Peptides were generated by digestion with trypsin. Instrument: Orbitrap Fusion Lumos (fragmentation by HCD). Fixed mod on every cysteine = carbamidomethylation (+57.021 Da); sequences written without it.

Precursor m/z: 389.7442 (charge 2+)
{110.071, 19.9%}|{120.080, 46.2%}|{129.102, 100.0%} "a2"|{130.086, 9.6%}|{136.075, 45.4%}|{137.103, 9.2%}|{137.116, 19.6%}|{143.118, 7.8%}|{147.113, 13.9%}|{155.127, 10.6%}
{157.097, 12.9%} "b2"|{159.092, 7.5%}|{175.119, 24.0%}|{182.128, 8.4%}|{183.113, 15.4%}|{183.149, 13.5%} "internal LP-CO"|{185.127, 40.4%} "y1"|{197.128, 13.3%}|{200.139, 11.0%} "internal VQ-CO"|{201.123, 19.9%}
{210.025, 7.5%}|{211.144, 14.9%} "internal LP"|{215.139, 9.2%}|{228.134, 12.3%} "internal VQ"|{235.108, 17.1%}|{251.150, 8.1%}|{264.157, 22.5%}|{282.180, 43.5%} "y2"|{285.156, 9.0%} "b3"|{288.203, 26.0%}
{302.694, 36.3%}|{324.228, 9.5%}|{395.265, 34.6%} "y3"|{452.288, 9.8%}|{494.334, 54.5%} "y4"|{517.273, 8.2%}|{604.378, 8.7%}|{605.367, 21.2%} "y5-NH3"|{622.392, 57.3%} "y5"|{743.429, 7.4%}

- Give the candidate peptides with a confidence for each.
  GVQVLPR[+10.0083]
How sure: 99%

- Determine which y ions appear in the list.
  y1, y2, y3, y4 and y5.

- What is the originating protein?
  Gephyrin (GPHN, Q9NQX3), residues 252 to 258.

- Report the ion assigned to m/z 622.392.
  The signal at m/z 622.392 corresponds to y5, namely the last 5 residues (QVLPR), charge 1+.